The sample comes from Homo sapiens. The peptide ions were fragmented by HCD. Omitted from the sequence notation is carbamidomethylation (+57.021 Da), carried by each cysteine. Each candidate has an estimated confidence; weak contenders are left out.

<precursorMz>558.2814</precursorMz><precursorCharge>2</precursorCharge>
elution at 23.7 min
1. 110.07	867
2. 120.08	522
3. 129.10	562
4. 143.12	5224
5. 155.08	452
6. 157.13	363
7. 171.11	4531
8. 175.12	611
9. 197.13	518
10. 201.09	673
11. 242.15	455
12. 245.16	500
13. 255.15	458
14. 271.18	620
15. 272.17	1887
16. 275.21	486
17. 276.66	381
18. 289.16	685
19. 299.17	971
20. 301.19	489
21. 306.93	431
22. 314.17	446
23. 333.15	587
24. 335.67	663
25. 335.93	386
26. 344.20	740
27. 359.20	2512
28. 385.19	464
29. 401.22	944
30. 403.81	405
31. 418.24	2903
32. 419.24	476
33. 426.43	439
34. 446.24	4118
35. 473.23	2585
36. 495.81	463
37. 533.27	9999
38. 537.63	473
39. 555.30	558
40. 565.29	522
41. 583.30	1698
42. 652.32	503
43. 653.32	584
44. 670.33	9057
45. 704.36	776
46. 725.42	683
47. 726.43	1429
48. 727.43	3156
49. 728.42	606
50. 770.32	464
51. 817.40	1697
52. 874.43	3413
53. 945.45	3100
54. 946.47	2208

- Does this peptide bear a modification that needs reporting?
  No reportable modification.

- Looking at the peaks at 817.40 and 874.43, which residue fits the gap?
  gap=57.03; residue=glycine (G); residue mass=57.02

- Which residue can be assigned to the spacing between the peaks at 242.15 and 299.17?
  Observed 57.02, residue mass 57.02, matched to glycine (G).

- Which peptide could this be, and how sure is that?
  GLAGFHSSSPR [secure]

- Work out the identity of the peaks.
  imm. H 110.07; imm. F 120.08; a2 143.12; b2 171.11; y1 175.12; b3 242.15; y2-NH3 255.15; a4 271.18; y2 272.17; b4 299.17; b7++ 335.67; y3 359.20; a5 418.24; b5 446.24; y9++ 473.23; y5 533.27; a6 555.30; b6-H2O 565.29; b6 583.30; b7-H2O 652.32; b7 670.33; y7 817.40; y8 874.43; y9 945.45

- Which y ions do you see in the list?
  y1, y2, y3, y5, y7, y8 and y9.

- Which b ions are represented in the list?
  b2, b3, b4, b5, b6 and b7.

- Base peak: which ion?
  m/z 533.27: y5, the last 5 residues (SSSPR), charge 1+.

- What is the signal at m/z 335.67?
  The peak at m/z 335.67 belongs to b7++, i.e. the first 7 residues (GLAGFHS), charge 2+.